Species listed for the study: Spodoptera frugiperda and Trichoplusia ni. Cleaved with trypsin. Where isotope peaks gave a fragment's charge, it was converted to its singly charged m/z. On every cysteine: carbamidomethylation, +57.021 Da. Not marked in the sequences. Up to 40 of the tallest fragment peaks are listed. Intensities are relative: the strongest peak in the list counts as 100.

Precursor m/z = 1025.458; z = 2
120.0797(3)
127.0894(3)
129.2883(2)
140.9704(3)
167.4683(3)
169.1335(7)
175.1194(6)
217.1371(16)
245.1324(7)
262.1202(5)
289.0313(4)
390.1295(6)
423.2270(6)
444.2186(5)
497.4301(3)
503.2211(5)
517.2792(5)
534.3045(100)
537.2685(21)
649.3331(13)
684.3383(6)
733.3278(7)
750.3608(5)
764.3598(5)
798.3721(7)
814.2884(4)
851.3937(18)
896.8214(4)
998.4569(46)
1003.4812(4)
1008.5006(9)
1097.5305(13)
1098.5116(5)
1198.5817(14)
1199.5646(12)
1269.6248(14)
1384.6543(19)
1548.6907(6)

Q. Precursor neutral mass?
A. Taking the proton mass 1.00728 off the m/z and then multiplying by 2 gives 2048.901 Da.

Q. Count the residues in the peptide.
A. 17 amino acid residues.

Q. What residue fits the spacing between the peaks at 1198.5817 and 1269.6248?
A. The gap amounts to 71.0431; the matching residue is alanine (A) at residue mass 71.0371.

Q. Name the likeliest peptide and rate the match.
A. IMEEYDATVFSDDPYVR
Confidence in the match: firm, 99%

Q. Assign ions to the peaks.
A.
120.0797: Imm-F
175.1194: y1
217.1371: a2
245.1324: b2
503.2211: b4
517.2792: y4-NH3
534.3045: y4
649.3331: y5
764.3598: y6
851.3937: y7
998.4569: y8
1097.5305: y9
1198.5817: y10
1269.6248: y11
1384.6543: y12